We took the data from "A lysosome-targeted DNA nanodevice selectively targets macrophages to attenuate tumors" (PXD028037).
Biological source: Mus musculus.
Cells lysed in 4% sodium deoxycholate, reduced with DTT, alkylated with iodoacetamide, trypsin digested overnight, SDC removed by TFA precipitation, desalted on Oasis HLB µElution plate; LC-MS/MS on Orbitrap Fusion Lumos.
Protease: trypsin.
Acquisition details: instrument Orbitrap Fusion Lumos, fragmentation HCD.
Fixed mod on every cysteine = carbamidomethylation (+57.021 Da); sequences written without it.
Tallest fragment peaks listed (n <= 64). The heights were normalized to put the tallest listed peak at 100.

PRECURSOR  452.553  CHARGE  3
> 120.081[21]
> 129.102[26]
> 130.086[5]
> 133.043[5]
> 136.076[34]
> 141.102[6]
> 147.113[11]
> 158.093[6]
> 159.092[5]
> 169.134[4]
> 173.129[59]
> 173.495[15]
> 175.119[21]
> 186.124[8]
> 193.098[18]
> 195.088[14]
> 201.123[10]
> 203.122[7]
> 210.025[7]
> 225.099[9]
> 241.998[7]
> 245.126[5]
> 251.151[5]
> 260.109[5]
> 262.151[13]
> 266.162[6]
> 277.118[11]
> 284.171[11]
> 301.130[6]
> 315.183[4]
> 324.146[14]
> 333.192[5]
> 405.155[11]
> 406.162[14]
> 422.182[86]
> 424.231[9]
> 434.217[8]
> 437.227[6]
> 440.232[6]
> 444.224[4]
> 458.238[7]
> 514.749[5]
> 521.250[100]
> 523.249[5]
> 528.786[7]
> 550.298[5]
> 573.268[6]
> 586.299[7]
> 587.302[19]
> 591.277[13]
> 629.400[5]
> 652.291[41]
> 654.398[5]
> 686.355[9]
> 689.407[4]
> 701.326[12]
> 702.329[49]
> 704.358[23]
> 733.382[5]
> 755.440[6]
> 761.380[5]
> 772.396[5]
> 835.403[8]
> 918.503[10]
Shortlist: {"GKFEELMVCSR": 0.99}
Modifications: only the fixed ones | Formula: C57H94N16O18S2 | Monoisotopic mass: 1354.6373 Da | Matched intensity: 48% | Protein: Huntingtin-interacting protein 1 (Hip1, Q8VD75) | Position in protein: 890-900 | Taxon: Mus musculus | Observed mass: 1354.637 Da | Order not fixed by the main ion series: G1-K2
Marked peaks: y1 +R at 175.12; y2 +S at 262.15; y3 +C at 422.18; y4 +V at 521.25; y5 +M at 652.29; b2 +GK at 186.12; b3 +F at 333.19; b5 +EE at 591.28; b6 +L at 704.36; b7 +M at 835.40; y1-17 at 158.09; y2-17 at 245.13; y3-17 at 405.16; b3-18 at 315.18; b4-18 at 444.22; b5-18 at 573.27; b6-18 at 686.36; int. VC at 260.11; int. FE at 277.12; int. FEE at 406.16; immonium F at 120.08; immonium C(cam) at 133.04
Likely interfering peptide: IWHYTGSLLHK, 3+, precursor 452.25. Ions: y1 at 147.11; y2 at 284.17; b3 at 437.23; y6 at 654.40; y7 at 755.44; y8 at 918.50